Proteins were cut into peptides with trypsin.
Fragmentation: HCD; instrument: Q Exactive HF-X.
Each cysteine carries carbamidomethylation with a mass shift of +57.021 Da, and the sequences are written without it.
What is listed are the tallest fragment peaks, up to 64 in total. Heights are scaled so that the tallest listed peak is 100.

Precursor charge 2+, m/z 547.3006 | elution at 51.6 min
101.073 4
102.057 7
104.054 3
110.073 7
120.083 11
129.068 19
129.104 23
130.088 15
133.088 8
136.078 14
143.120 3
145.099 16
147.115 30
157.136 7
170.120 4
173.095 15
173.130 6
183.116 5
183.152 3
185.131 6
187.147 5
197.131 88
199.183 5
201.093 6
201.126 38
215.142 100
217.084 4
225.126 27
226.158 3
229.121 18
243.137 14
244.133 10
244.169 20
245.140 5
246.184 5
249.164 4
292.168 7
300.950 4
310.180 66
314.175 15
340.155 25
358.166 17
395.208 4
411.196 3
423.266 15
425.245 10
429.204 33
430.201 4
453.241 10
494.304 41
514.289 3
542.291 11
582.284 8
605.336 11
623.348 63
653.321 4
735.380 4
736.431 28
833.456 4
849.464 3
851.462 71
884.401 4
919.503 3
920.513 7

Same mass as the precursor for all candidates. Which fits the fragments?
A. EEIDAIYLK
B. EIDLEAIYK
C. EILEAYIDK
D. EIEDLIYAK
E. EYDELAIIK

B, i.e. EIDLEAIYK. b and y ions with a match: 2 for A, 9 for B, 3 for C, 4 for D and 1 for E.

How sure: almost certain
Labelled peaks: 102.057 = a1, 129.104 = y1-H2O, 130.088 = y1-NH3, 136.078 = immonium Y, 147.115 = y1, 157.136 = int AI-CO, 185.131 = int AI, 201.126 = int ID-CO, 215.142 = a2, 225.126 = b2-H2O, 229.121 = int ID, 243.137 = b2, 292.168 = y2-H2O, 310.180 = y2, 314.175 = int LEA, 340.155 = b3-H2O, 358.166 = b3, 423.266 = y3, 429.204 = int DLEA, 453.241 = b4-H2O, 494.304 = y4, 582.284 = b5-H2O, 605.336 = y5-H2O, 623.348 = y5, 653.321 = b6-H2O, 736.431 = y6, 833.456 = y7-H2O, 851.462 = y7